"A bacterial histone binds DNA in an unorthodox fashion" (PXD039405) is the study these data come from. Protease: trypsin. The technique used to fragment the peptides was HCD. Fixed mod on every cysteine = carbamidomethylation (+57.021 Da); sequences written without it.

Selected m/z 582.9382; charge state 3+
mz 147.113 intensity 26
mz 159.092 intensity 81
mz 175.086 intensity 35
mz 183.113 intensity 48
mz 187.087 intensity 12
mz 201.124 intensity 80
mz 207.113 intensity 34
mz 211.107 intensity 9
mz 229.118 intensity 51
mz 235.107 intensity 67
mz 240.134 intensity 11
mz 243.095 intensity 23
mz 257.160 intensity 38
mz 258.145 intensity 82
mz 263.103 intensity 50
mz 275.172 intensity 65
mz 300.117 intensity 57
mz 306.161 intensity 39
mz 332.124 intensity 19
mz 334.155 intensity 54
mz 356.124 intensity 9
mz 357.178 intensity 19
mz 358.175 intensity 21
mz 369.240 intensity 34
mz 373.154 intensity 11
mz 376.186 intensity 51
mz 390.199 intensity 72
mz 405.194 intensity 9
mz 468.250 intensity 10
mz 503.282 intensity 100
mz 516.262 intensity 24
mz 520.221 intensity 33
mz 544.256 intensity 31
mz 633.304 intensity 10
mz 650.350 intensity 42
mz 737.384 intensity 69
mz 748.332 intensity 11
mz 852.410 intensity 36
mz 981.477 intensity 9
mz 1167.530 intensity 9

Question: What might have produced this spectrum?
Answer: EVFWADFDSFLDQK (prob. 0.99)

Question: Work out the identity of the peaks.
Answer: y1+ at 147.113, imm W at 159.092, a2+ at 201.124, internal-SF-CO at 207.113, b2-H2O+ at 211.107, b2+ at 229.118, internal-SF at 235.107, y2-H2O+ at 257.160, y2-NH3+ at 258.145, internal-DF at 263.103, y2+ at 275.172, internal-FW-CO at 306.161, internal-FW at 334.155, internal-LDQ at 357.178, b3-H2O+ at 358.175, b3+ at 376.186, y3+ at 390.199, internal-FWA at 405.194, y4+ at 503.282, internal-FWAD at 520.221, b4-H2O+ at 544.256, b5+ at 633.304, y5+ at 650.350, y6+ at 737.384, b6+ at 748.332, y7+ at 852.410, y8-H2O+ at 981.477, y10-H2O+ at 1167.530

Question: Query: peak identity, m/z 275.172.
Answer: mz=275.172; ion=y2+; description=the last 2 residues (QK), charge 1+

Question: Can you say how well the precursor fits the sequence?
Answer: Error in ppm: -0.5 (calculated m/z 582.9385).

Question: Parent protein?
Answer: Uncharacterized protein (Bd2680, Q6MJT8, Bdellovibrio bacteriovorus), residues 943 to 956.

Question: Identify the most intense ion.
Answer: Peak m/z 503.282 -> y4+: the last 4 residues (LDQK), charge 1+.